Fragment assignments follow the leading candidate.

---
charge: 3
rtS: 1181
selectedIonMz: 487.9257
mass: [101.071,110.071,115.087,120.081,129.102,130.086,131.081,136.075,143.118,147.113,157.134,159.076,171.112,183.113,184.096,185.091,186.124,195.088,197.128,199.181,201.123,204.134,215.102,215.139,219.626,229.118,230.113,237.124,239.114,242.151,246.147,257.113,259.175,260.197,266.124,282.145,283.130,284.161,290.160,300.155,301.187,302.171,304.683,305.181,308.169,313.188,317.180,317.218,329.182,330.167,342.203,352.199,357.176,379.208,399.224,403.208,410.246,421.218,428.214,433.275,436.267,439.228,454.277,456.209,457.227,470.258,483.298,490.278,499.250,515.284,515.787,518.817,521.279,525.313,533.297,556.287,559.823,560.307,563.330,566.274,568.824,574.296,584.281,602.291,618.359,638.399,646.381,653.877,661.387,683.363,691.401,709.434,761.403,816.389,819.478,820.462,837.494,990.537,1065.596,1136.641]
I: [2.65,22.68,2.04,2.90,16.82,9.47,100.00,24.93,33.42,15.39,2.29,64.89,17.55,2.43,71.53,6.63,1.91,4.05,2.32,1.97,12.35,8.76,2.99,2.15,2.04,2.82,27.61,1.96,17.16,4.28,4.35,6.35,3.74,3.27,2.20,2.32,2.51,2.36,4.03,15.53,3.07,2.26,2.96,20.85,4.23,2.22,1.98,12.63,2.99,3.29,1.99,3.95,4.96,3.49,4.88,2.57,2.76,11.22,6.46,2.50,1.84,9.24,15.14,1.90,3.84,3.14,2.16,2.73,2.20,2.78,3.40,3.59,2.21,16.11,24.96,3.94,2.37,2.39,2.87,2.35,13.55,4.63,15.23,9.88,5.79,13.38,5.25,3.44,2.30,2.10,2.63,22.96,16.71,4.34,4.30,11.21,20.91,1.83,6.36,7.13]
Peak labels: 147.113 = y1, 204.134 = y2, 305.181 = y3, 533.297 = y4, 646.381 = y5, 761.403 = y6, 239.114 = b2, 352.199 = b3, 439.228 = b4, 602.291 = b5, 816.389 = b7, 129.102 = y1-H2O, 130.086 = y1-NH3, 186.124 = y2-H2O, 515.284 = y4-H2O, 421.218 = b4-H2O, 584.281 = b5-H2O, 574.296 = a5, 284.161 = internal TLS-H2O, 302.171 = internal TLS, 457.227 = internal DIK[Succinyl], 110.071 = immonium H, 136.075 = immonium Y
Putative peptide: HTLSYVDIK[Succinyl]TGK (prob. 0.99)
Elemental formula: C65H104N16O22; Theoretical neutral mass: 1460.7511 Da; Matched intensity: 28%; Bond coverage: 10 of 11; Taxon: Mus musculus; Measured neutral mass: 1460.755 Da; Order not shown by the fragments: H1-T2

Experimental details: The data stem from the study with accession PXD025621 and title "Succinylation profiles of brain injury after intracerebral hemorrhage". The sample derives from Mus musculus. Experimental condition: strain: C57BL/6; material: brain tissue; treatment: sham (saline injection); time: 3 days after surgery; extract: succinyllysine-enriched peptides. Digestion of the proteins employed trypsin. The peptide ions were fragmented by HCD; the mass spectrometer was Q Exactive HF.